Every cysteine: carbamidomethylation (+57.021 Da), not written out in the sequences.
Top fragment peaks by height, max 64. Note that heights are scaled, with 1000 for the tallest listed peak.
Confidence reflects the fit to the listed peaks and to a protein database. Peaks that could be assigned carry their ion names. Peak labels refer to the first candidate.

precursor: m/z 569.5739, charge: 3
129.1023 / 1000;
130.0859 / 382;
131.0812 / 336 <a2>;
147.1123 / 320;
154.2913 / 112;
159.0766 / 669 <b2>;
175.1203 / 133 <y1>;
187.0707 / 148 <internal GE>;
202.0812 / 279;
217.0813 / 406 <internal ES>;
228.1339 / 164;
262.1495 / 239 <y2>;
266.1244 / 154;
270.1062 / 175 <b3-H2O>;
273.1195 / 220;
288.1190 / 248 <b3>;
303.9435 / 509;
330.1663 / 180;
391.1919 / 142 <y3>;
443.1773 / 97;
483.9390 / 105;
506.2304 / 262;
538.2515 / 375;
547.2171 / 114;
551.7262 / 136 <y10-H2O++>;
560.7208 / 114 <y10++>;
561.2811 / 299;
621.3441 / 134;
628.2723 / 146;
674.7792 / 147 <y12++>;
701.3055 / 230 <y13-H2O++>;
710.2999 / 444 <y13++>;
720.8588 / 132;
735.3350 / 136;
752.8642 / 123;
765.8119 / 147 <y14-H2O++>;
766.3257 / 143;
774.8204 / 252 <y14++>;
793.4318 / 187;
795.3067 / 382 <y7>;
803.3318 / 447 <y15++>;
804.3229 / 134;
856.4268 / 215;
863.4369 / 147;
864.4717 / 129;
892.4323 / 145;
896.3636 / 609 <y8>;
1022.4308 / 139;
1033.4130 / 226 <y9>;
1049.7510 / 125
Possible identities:
#1 TGEADLSHTSSDDESR (0.99)
Mods: none
Calculated mass: 1705.7027 Da
Matched intensity: 46%
Protein: Obscurin (Obscn, A2AAJ9)
Residues: 5744-5759
Measured neutral mass: 1705.700 Da

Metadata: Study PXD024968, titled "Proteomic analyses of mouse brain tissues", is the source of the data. Derived from Mus musculus. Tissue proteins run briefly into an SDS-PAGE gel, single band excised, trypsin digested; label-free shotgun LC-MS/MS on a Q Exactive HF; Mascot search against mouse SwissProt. Cleaved with trypsin. The fragmentation method was HCD, and the measurements were made on Q Exactive HF.